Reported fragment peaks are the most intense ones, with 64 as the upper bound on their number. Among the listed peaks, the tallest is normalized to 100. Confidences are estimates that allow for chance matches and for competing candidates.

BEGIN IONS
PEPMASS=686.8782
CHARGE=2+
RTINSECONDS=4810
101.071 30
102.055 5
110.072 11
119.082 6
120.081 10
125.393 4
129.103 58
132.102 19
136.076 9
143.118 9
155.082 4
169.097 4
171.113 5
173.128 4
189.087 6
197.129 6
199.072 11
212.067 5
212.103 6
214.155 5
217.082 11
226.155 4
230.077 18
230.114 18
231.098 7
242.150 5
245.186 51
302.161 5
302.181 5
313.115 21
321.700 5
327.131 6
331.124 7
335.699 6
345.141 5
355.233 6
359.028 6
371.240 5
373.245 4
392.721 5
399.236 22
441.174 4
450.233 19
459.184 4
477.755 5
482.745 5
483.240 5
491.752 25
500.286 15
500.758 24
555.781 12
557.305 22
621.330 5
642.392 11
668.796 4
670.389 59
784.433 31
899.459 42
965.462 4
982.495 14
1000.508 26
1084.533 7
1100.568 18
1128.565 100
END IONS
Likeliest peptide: REITGINDTQIL [almost certain]
Modified residues: none
Elemental formula: C58H101N17O21
Precursor error: +4.4 ppm
Bond coverage: 9 of 11
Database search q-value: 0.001
From protein: Ubiquitin carboxyl-terminal hydrolase 25 (USP25, Q9UHP3)
Residues: 25-36
Protein's organism: Homo sapiens
Measured neutral mass: 1371.742 Da
Residues whose order the peaks leave open: R1-I3
Explained peaks: 101.071 -> imm Q | 102.055 -> imm E | 132.102 -> y1 | 143.118 -> GI-CO internal | 171.113 -> GI internal | 189.087 -> DT-CO internal | 199.072 -> DT-H2O internal | 212.103 -> TQ-H2O internal | 214.155 -> QI-CO internal | 217.082 -> DT internal | 230.077 -> ND internal | 230.114 -> TQ internal | 242.150 -> QI internal | 245.186 -> y2 | 313.115 -> NDT-H2O internal | 327.131 -> DTQ-H2O internal | 331.124 -> NDT internal | 335.699 -> b6++ | 345.141 -> DTQ internal | 355.233 -> y3-H2O | 371.240 -> a3 | 373.245 -> y3 | 392.721 -> b7++ | 399.236 -> b3 | 450.233 -> b8++ | 459.184 -> NDTQ internal | 491.752 -> b9-H2O++ | 500.286 -> b4 | 500.758 -> b9++ | 555.781 -> b10-H2O++ | 557.305 -> b5 | 621.330 -> b11++ | 642.392 -> a6 | 670.389 -> b6 | 784.433 -> b7 | 899.459 -> b8 | 982.495 -> b9-H2O | 1000.508 -> b9 | 1100.568 -> a10 | 1128.565 -> b10

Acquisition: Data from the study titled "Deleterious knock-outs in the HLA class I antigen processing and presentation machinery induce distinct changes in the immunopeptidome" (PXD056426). Material from Homo sapiens was analysed. Sample conditions: strain: HAP1; material: cultured cells; extract: HLA class I immunopeptides (W6/32 immunoprecipitation). Measurement was carried out with no protease digestion. MS/MS on Q Exactive HF, fragmentation by HCD.